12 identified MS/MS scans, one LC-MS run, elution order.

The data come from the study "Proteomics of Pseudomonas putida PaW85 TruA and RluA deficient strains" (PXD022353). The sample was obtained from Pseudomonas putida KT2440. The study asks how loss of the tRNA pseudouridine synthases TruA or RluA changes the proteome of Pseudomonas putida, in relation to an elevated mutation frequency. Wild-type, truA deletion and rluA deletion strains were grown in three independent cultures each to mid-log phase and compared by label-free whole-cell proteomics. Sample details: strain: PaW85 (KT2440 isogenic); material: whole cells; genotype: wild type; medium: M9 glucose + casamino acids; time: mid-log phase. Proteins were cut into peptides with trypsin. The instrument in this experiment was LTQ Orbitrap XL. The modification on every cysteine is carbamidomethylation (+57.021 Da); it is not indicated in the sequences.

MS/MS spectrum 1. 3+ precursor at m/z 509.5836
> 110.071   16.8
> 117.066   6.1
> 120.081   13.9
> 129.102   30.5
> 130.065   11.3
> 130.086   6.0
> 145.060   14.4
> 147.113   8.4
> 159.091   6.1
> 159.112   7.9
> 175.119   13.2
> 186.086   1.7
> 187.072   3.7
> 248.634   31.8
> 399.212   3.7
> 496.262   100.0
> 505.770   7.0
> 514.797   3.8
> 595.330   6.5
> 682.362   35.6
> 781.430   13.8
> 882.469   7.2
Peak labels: 110.07 is Imm-H; 117.07 is a2; 145.06 is b2; 159.09 is Imm-W; 175.12 is y1; 186.09 is internal GQ; 187.07 is internal GE; 248.63 is y4^2; 399.21 is y3; 496.26 is y4; 595.33 is y5; 682.36 is y6; 781.43 is y7; 882.47 is y8
ID: SGEGQWTVSVPSHR (confidence 99%)

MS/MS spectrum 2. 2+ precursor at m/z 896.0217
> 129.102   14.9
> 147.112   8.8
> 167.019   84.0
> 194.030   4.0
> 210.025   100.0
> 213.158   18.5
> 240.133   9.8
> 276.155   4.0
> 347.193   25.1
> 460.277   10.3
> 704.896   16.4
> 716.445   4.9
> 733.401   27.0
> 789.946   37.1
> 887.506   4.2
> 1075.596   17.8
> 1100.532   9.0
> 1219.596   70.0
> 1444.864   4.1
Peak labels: 129.10 is y1-18; 147.11 is y1; 213.16 is b2; 276.16 is y2; 347.19 is y3; 460.28 is y4; 704.90 is y13^2; 716.45 is b7; 733.40 is y14^2; 789.95 is y15^2; 887.51 is parent-17^2; 1075.60 is y10; 1444.86 is b14
ID: VLLGPHVSEKATVLAEK (confidence 99%)

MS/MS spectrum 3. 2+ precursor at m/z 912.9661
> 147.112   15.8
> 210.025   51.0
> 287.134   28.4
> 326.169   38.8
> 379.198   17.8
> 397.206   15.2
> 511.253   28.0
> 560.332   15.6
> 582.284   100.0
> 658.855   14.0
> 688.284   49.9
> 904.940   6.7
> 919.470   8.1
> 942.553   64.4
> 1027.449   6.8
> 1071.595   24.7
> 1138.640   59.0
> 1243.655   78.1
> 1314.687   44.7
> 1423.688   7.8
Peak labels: 147.11 is y1; 287.13 is internal TAN; 326.17 is b3; 379.20 is b4-18; 397.21 is b4; 511.25 is b5; 560.33 is y5; 582.28 is b6; 942.55 is y9; 1071.60 is y10; 1243.66 is y12; 1314.69 is y13
ID: [-17.0265]-QITANAGDEPSVVADKVK (confidence 90%)

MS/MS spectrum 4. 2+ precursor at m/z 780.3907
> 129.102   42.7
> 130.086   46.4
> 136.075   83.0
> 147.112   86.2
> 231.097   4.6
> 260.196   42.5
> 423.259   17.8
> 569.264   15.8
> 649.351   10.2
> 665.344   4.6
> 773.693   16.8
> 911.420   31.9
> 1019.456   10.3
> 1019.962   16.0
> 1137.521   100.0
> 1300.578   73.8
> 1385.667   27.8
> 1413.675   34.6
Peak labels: 129.10 is y1-18; 130.09 is y1-17; 136.08 is Imm-Y; 147.11 is y1; 231.10 is b2; 260.20 is y2; 423.26 is y3; 569.26 is b9^2; 649.35 is y5; 665.34 is y10^2; 911.42 is b7; 1137.52 is b9; 1300.58 is b10; 1385.67 is a11; 1413.68 is b11
ID: TETFREFPEYIK (confidence 90%)

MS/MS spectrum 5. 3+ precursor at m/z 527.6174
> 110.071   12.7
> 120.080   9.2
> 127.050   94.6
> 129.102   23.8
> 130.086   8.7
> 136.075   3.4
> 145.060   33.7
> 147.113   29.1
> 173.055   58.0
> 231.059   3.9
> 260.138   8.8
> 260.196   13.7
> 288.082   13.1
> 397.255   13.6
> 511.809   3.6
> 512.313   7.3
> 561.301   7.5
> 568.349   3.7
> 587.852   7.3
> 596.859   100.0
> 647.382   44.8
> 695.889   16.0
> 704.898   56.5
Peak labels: 110.07 is Imm-H; 129.10 is y1-18; 130.09 is y1-17; 145.06 is a2; 147.11 is y1; 173.06 is b2; 231.06 is internal DD; 260.20 is y2; 288.08 is b3; 397.26 is y3; 511.81 is y8^2; 568.35 is y9^2; 587.85 is y10-18^2; 596.86 is y10^2; 647.38 is y11^2; 695.89 is y12-18^2; 704.90 is y12^2
ID: GDDTGLQLLRDHLK (confidence 99%)

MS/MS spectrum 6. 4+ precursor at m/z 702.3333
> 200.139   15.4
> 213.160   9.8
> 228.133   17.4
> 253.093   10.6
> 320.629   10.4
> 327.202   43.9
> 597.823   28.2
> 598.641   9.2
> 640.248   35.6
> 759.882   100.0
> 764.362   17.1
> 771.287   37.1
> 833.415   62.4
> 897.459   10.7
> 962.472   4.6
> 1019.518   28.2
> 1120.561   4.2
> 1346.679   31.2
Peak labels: 253.09 is b2; 320.63 is b5^2; 598.64 is y16^3; 640.25 is b5; 764.36 is y6; 771.29 is b6; 897.46 is y16^2; 1346.68 is y11
ID: HDVQCMIEGPGHVPMQLIKENMDK (confidence 90%)

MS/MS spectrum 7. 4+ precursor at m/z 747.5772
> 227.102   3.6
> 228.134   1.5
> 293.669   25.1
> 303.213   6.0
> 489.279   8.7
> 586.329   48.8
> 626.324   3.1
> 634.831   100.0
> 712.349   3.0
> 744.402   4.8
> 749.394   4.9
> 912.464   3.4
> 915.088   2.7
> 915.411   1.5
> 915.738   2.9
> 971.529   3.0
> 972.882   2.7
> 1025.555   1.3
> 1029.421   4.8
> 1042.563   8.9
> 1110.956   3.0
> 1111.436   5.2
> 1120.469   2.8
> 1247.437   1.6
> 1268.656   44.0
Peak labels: 293.67 is y5^2; 303.21 is y2; 489.28 is y4; 586.33 is y5; 712.35 is y11^2; 749.39 is y6; 912.46 is y7; 915.09 is y21^3; 972.88 is b15-18^2; 1025.56 is y8; 1029.42 is b16-18^2; 1110.96 is b17-18^2; 1111.44 is b17-17^2; 1247.44 is b10-18
ID: EDFEDRDDENWLCHTLYYPGEKR (confidence 90%)

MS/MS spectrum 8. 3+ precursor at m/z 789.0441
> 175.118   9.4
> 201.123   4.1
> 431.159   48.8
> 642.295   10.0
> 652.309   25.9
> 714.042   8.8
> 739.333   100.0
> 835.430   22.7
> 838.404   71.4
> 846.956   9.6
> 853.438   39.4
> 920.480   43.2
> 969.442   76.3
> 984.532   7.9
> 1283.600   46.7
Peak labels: 175.12 is y1; 201.12 is internal LS; 431.16 is internal PSMD; 642.30 is b12^2; 652.31 is y5; 739.33 is y6; 835.43 is b8-18; 838.40 is y7; 853.44 is b8; 969.44 is y8; 1283.60 is b12
ID: ETLHATLSPSMDIMVSSNFER (confidence 90%)

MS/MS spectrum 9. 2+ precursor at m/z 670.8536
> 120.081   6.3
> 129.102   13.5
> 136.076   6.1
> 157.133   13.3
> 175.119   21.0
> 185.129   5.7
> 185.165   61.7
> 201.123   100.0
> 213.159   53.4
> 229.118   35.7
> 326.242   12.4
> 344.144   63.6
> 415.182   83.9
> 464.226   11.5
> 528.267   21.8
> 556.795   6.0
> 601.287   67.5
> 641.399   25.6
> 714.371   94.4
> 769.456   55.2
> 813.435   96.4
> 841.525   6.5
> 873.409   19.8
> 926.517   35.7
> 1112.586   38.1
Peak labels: 157.13 is internal AL-28; 175.12 is y1; 185.13 is internal AL; 185.17 is internal LV-28; 201.12 is a2; 213.16 is internal LV; 229.12 is b2; 326.24 is internal LVL; 344.14 is b3; 415.18 is b4; 464.23 is y4; 528.27 is b5; 556.80 is y10^2; 601.29 is y5; 714.37 is y6; 813.44 is y7; 926.52 is y8; 1112.59 is y10
ID: DIDALVLHMASR (confidence 99%)

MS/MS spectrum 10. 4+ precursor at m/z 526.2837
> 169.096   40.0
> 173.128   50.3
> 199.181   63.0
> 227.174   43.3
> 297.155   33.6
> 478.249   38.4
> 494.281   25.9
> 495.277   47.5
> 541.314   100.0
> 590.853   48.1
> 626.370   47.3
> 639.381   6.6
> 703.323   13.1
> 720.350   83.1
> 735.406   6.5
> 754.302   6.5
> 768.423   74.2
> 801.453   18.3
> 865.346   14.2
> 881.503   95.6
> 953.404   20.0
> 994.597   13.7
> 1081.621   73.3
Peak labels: 199.18 is internal LI-28; 227.17 is internal LI; 478.25 is b4; 541.31 is y9^2; 590.85 is y10^2; 626.37 is y11^2; 639.38 is y5; 703.32 is b6-17; 720.35 is b6; 768.42 is y6; 881.50 is y7; 994.60 is y8; 1081.62 is y9
ID: KAMFQNMAVSLIEHELIK (confidence 99%)

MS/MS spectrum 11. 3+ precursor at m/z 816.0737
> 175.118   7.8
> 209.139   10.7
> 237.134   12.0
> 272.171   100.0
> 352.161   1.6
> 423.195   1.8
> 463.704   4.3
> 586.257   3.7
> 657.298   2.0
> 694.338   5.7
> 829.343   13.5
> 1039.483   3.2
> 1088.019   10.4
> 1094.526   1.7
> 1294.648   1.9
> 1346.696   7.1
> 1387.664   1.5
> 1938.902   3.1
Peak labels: 175.12 is y1; 209.14 is a2; 237.13 is b2; 272.17 is y2; 352.16 is b3; 423.20 is b4; 463.70 is b9^2; 586.26 is b5; 657.30 is b6; 829.34 is b8; 1039.48 is b10; 1088.02 is b20^2; 1094.53 is y9; 1294.65 is y11
ID: HVDAYAGDPILSLMETFKADPR (confidence 99%)

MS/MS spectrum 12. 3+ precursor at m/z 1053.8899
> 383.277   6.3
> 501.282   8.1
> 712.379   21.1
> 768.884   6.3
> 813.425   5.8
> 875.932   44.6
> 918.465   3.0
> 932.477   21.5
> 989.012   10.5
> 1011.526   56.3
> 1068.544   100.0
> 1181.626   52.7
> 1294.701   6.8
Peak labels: 383.28 is b3; 501.28 is y4; 712.38 is y6; 813.43 is y7; 1011.53 is y9; 1068.54 is y10; 1181.63 is y11; 1294.70 is b11
ID: RLIKTDFMAAFEDVDLILGPTTPNPAWK (confidence 90%)